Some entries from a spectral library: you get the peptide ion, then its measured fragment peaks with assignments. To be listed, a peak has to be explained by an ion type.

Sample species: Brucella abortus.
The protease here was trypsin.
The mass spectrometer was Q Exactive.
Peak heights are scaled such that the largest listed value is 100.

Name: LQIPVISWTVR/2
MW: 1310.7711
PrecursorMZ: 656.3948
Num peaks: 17
169.134 7 PV-CO internal
175.119 3 y1
183.150 2 IP-CO internal
197.129 10 PV internal
211.145 2 IP internal
214.155 3 a2
225.124 10 b2-NH3
242.152 68 b2
310.213 6 IPV internal
355.233 2 b3
479.282 3 y8++
648.348 8 y5
761.435 10 y6
843.470 2 y7-NH3
860.499 7 y7
957.560 100 y8
1070.632 18 y9
Match confidence: near certain, 99%

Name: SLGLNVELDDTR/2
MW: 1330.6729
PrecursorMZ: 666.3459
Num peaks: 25
143.119 13 LG-CO internal
171.114 8 LG internal
173.129 89 a2
175.119 8 y1
186.124 8 NV-CO internal
201.124 38 b2
214.120 4 NV internal
228.135 8 LN internal
240.136 4 b3-H2O
258.145 71 b3
276.167 96 y2
285.156 17 GLN internal
371.229 4 b4
391.197 18 y3
467.262 2 b5-H2O
468.243 16 b5-NH3
506.220 13 y4
619.306 40 y5
730.338 10 y6-H2O
748.343 99 y6
847.417 62 y7
944.425 15 y8-NH3
961.461 100 y8
1074.544 12 y9
1131.567 74 y10
Match confidence: near certain, 99%

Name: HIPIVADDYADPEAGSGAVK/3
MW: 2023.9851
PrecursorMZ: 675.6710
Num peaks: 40
129.103 3 y1-H2O
130.087 3 y1-NH3
136.076 96 Imm-Y
147.113 11 y1
183.150 9 IP-CO internal
187.072 4 AD internal
199.108 10 PE-CO internal
211.145 11 IP internal
223.156 31 a2
227.103 22 PE internal
235.108 3 YA internal
246.181 8 y2
251.147 52 b2
279.098 3 DY internal
286.141 3 VAD internal
298.141 10 PEA internal
302.098 14 ADD internal
310.213 9 PIV internal
350.134 4 DYA internal
374.242 5 y4
381.250 4 PIVA internal
401.170 8 VADD internal
408.217 41 y9++
461.287 27 b4
465.165 3 ADDY internal
496.278 8 PIVAD internal
518.295 23 y6
560.358 29 b5
589.333 39 y7
611.305 33 PIVADD internal
631.395 8 b6
718.377 18 y8
746.417 4 b7
815.429 100 y9
861.447 69 b8
930.454 24 y10
1001.492 14 y11
1024.508 12 b9
1095.562 3 b10
1210.568 11 b11
Match confidence: near certain, 99%

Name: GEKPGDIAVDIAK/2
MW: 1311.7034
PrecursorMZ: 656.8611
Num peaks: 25
129.103 100 y1-H2O
147.114 9 y1
159.077 6 a2
171.113 2 AV internal
187.072 9 b2
218.150 9 y2
226.156 1 KP internal
270.109 5 PGD internal
297.157 5 b3-H2O
331.234 5 y3
355.198 2 EKP internal
399.225 2 DIAV internal
412.219 1 b4
446.263 6 y4
454.231 6 PGDIA internal
499.780 6 y10++
545.331 5 y5
563.829 10 y11++
616.367 4 y6
729.452 6 y7
844.486 2 y8
901.505 10 y9
980.545 2 y10-H2O
982.486 9 b10
998.555 77 y10
Match confidence: near certain, 99%

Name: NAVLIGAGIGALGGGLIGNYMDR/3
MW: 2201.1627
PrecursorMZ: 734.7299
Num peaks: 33
158.093 14 a2
171.113 4 AV internal
175.120 27 y1
186.088 27 b2
228.135 3 GIG internal
257.161 16 a3
268.129 9 b3-NH3
284.199 3 AVL internal
285.157 72 b3
290.147 4 y2
398.243 27 b4
421.189 5 y3
511.322 11 b5
584.254 11 y4
622.363 4 b7-NH3
639.381 3 b7
678.387 3 b8-H2O
679.381 4 b8-NH3
696.406 13 b8
698.295 14 y5
738.282 4 y6-NH3
755.316 100 y6
866.510 3 b10
868.398 61 y7
920.535 3 b11-NH3
937.544 13 b11
981.482 9 y8
1038.502 10 y9
1095.532 25 y10
1152.549 71 y11
1265.630 18 y12
1336.654 4 y13
1393.691 19 y14
Match confidence: near certain, 99%